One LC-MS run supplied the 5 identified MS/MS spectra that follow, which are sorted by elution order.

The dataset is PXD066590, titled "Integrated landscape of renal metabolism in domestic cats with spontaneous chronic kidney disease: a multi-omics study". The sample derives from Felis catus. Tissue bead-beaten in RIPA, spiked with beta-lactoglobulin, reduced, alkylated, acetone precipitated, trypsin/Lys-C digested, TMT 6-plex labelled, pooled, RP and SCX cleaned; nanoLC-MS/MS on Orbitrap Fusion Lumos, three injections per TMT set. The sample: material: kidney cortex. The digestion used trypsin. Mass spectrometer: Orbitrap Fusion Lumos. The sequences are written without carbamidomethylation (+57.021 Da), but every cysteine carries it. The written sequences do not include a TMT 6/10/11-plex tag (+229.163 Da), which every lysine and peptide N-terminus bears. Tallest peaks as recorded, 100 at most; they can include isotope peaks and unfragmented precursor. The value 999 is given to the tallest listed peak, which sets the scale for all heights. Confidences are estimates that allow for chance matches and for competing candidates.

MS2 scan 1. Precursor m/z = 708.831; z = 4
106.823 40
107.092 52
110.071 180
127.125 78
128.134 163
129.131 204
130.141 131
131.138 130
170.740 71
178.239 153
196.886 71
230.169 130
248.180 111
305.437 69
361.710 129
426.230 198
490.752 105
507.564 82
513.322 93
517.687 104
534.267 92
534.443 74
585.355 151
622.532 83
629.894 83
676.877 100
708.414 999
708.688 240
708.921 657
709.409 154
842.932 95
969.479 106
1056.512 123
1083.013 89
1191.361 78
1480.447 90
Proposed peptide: QVQHEESAEGEADHSGYAGELGFR - high
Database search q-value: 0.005
Annotation:
immonium H: 110.071
reporter ion: 127.125
reporter ion: 128.134
reporter ion: 129.131
reporter ion: 130.141
reporter ion: 131.138
whole tag: 230.169
b4^2: 361.710
b5^2: 426.230
b6^2: 490.752
b7^2: 534.267
b3: 585.355
y9: 969.479
y10: 1056.512

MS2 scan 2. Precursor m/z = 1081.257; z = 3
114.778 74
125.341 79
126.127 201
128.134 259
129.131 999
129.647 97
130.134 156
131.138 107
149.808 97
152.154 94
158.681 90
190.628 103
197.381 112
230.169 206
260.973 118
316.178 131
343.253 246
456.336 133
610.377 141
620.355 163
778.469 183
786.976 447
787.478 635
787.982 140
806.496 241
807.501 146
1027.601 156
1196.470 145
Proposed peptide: LLQLDSQPEGDEDPNTPKPVSFK - high
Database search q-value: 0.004
Annotation:
reporter ion: 126.127
reporter ion: 128.134
reporter ion: 129.131
reporter ion: 130.134
reporter ion: 131.138
whole tag: 230.169
b1: 343.253
b2: 456.336
y3: 610.377
y10-NH3^2: 778.469
y10^2: 786.976
y10^2 isotope: 787.478
y10^2 2nd isotope: 787.982
y5: 806.496
y5 isotope: 807.501
b7: 1027.601

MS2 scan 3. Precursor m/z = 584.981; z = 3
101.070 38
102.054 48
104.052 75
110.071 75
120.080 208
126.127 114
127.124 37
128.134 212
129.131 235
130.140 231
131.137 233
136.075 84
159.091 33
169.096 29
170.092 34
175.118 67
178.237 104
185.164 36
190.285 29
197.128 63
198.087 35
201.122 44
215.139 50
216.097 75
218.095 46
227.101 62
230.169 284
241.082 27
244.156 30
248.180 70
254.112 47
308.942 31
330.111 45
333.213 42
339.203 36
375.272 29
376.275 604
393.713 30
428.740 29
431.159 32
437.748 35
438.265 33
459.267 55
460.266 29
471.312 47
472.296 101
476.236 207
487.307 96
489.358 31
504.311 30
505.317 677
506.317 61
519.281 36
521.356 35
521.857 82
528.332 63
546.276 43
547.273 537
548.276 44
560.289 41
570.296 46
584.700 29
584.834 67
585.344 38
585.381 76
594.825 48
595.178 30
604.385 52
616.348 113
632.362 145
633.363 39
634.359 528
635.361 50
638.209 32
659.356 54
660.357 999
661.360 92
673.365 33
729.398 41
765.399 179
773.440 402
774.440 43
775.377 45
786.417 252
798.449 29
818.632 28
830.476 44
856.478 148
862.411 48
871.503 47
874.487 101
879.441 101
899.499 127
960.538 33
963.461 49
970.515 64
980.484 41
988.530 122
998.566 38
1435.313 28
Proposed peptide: MDAILTNMEEK - very high
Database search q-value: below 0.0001
Annotation:
immonium E: 102.054
immonium M: 104.052
reporter ion: 126.127
reporter ion: 127.124
reporter ion: 128.134
reporter ion: 129.131
reporter ion: 130.140
reporter ion: 131.137
internal-LT-H2O: 197.128
internal-TN-H2O: 198.087
internal-LT: 215.139
internal-TN: 216.097
whole tag: 230.169
y2-H2O^2: 244.156
a1: 333.213
y1: 376.275
b2: 476.236
y2-H2O: 487.307
y2: 505.317
y2 isotope: 506.317
a3: 519.281
b3: 547.273
b3 isotope: 548.276
y8-H2O^2: 594.825
y3-H2O: 616.348
a4: 632.362
a4 isotope: 633.363
y3: 634.359
y3 isotope: 635.361
b4: 660.357
b4 isotope: 661.360
y4: 765.399
b5: 773.440
b5 isotope: 774.440
b6-H2O: 856.478
y5-NH3: 862.411
b6: 874.487
y5: 879.441
a7: 960.538
y6-NH3: 963.461
b7-H2O: 970.515
y6: 980.484
b7: 988.530

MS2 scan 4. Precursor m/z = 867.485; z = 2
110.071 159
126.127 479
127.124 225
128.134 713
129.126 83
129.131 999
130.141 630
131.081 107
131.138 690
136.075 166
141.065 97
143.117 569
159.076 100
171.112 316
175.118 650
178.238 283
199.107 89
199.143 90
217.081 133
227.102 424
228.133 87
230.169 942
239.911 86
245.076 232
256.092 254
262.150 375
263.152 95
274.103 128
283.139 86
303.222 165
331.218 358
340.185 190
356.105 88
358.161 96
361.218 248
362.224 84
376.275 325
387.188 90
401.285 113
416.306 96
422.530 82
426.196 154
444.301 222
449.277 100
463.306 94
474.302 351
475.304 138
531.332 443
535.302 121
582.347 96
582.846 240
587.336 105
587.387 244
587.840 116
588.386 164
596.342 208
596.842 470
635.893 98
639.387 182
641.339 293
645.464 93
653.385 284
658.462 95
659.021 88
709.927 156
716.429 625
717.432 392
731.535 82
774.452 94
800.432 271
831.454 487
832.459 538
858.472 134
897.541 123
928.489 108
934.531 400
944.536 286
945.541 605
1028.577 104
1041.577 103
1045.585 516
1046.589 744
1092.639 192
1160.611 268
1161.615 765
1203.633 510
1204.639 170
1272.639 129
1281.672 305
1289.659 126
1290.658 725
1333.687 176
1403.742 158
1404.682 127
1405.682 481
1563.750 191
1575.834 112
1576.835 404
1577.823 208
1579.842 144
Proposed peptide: TLSPGDQLYEIIR - very high
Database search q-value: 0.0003
Annotation:
reporter ion: 126.127
reporter ion: 127.124
reporter ion: 128.134
reporter ion: 129.126
reporter ion: 129.131
reporter ion: 130.141
reporter ion: 131.138
immonium Y: 136.075
y1: 175.118
whole tag: 230.169
a1: 303.222
b1: 331.218
y3: 401.285
a2: 416.306
b2: 444.301
b3: 531.332
b6: 800.432
parent-H2O^2: 858.472
b7: 928.489
y7: 934.531
b8: 1041.577
y10: 1203.633
y10 isotope: 1204.639
y11: 1290.658
b10: 1333.687
y12: 1403.742

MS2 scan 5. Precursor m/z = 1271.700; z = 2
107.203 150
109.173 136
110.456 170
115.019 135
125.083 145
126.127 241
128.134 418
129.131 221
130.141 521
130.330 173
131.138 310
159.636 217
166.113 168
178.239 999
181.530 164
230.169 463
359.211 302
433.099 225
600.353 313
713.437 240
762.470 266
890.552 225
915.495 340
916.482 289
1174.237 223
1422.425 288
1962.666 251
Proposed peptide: ELQLSDNPLGDAGLQLLCK - high
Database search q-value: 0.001
Annotation:
reporter ion: 126.127
reporter ion: 128.134
reporter ion: 129.131
reporter ion: 130.141
reporter ion: 131.138
whole tag: 230.169
b1: 359.211
b3: 600.353
b4: 713.437
y4: 762.470
b6: 915.495